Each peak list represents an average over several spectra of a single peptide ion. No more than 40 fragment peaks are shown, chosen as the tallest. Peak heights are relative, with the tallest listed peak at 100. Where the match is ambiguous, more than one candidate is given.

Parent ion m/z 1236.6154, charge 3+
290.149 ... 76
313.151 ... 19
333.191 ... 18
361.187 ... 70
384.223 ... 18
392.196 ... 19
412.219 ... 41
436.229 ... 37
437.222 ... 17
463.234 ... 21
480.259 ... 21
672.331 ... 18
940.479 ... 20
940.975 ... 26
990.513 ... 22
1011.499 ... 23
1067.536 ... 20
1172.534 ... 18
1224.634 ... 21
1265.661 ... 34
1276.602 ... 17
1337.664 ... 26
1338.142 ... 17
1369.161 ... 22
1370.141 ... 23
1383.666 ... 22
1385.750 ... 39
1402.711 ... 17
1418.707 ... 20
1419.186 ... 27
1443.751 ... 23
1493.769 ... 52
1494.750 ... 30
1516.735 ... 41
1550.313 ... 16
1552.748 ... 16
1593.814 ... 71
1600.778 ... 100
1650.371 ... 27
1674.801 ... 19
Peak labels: 436.229 y4; 1265.661 y12; 1402.711 y13; 1276.602 y23++; 1418.707 y26++; 1516.735 y28++; 1600.778 y30++; 290.149 b3; 361.187 b4; 333.191 a4; 384.223 internal-VANV; 437.222 internal-AFAF; 463.234 internal-FAFP; 1419.186 y26++ 13C
Rank 1: AAFAFPAPVANVESDVGC[+57.0215]LELFHGPTLAFKDFGGR
Est. probability: 0.90
Could also be: none in contention
Modified residues: carbamidomethylation on C18
Monoisotopic mass: 3706.8242 Da
Bonds covered: 9 of 34
Taxon: Escherichia coli
Stretches of unproven order: A1-F3, P6-A7, P8-V9, A10-V12, E13-F22, G24-D31, F32-R35

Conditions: Organism of origin: Escherichia coli. The technique used to fragment the peptides was HCD.